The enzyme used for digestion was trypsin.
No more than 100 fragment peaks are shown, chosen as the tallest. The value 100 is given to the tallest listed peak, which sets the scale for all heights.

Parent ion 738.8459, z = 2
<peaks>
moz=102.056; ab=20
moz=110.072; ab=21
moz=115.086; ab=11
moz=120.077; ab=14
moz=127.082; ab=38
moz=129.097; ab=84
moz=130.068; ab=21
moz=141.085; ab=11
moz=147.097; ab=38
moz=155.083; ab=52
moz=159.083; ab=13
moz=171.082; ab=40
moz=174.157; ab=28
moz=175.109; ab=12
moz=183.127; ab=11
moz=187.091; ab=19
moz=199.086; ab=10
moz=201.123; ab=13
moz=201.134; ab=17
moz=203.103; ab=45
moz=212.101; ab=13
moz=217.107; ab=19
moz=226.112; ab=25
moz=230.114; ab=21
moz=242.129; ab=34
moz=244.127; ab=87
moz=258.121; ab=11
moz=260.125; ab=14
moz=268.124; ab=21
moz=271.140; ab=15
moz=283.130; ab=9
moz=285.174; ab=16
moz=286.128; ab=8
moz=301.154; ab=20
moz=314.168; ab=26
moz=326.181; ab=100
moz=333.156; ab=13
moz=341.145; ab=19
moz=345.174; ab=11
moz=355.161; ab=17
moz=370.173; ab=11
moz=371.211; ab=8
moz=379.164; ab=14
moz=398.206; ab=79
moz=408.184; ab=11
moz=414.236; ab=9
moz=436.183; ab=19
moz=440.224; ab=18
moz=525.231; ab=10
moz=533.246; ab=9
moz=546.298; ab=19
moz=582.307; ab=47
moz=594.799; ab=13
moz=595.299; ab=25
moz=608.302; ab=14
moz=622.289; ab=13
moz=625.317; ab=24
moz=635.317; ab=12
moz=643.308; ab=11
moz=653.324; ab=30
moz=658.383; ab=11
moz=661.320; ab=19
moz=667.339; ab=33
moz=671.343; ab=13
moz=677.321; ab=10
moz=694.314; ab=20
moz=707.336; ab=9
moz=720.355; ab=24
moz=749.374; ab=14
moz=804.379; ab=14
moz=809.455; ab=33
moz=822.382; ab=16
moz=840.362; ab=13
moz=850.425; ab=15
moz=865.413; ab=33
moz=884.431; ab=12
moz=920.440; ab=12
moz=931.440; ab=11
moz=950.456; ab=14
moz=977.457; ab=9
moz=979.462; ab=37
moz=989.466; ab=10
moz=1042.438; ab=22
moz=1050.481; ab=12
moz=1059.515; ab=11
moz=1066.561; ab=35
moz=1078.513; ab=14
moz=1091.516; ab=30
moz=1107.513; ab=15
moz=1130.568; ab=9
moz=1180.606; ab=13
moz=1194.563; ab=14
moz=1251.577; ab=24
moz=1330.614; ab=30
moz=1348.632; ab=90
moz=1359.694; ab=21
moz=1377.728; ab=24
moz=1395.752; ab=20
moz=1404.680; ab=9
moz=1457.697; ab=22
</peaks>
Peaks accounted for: 546.30 is y5, 661.32 is y6, 865.41 is y8, 979.46 is y9, 1107.51 is y10, 1194.56 is y11, 1251.58 is y12, 1348.63 is y13, 370.17 is b5, 643.31 is y6-H2O, 1330.61 is y13-H2O
Peptide: GAPGSQNGFDNSGLR (very likely)
Modified residues: none
Formula: C60H93N21O23
Precursor mass error: +1.3 ppm
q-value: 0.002
Order not fixed by the main ion series: G1-A2, G8-F9, N11-R15